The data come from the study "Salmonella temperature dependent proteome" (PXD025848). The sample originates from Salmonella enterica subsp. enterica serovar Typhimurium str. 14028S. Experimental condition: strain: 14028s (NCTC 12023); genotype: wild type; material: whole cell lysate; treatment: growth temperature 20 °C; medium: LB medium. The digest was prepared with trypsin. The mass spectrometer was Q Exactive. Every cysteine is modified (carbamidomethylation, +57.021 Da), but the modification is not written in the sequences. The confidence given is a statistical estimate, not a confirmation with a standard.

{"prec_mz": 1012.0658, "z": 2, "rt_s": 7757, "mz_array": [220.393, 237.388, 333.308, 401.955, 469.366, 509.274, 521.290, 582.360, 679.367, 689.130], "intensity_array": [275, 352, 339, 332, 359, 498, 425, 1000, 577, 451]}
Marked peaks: b5 = 509.274, y6 = 582.360, b7 = 679.367
Ranked matches:
1. (-17.03)-QLAVNLGLTGYQSLPPGIAK (prob. 60%)